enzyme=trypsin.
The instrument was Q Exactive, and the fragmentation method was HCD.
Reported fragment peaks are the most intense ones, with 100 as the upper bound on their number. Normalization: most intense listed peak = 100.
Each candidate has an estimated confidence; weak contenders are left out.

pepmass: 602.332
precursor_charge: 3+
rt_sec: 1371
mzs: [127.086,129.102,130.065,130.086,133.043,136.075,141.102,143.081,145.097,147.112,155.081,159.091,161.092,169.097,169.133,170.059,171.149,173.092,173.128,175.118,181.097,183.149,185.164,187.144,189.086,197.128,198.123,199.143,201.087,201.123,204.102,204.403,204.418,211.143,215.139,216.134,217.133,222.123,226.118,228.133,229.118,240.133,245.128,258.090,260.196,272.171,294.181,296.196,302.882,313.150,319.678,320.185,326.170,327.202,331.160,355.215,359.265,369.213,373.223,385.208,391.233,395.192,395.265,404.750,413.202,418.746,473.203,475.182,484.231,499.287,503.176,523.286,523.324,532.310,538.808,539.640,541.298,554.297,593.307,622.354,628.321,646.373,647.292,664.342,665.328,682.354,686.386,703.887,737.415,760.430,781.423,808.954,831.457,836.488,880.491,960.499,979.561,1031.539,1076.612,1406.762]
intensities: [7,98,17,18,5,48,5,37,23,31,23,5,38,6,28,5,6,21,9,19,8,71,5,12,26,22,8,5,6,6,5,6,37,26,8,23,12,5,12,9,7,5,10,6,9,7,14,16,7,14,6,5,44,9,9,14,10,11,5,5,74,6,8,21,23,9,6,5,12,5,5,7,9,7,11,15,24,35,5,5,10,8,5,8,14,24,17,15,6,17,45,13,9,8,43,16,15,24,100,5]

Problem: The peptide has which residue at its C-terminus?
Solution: Lysine, symbol K.

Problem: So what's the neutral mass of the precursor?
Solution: 1803.974 Da, obtained as 3 × (m/z − 1.00728).

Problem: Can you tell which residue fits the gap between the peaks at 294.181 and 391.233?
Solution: The gap comes to 97.052. The residue that fits is proline (P), residue mass 97.053.

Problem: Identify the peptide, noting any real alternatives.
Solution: {"STPLDSKPVVVQYPFK": "firm, 99%"}

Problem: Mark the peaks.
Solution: 147.11 [y1], 294.18 [y2], 391.23 [y3], 554.30 [y4], 682.35 [y5], 781.42 [y6], 880.49 [y7], 979.56 [y8], 1076.61 [y9], 538.81 [y9²⁺], 646.37 [y11²⁺], 1406.76 [y12], 703.89 [y12²⁺], 760.43 [y13²⁺], 808.95 [y14²⁺], 539.64 [y14³⁺], 189.09 [b2], 129.10 [y1-H2O], 130.09 [y1-NH3], 373.22 [y3-H2O], 665.33 [y5-NH3], 161.09 [a2], 296.20 [internal PVV], 313.15 [internal DSK-H2O], 326.17 [internal PLD], 327.20 [internal VVQ], 331.16 [internal DSK], 395.27 [internal PVVV], 413.20 [internal PLDS], 523.32 [internal PVVVQ], 541.30 [internal PLDSK], 686.39 [internal PVVVQY], 136.08 [Imm-Y]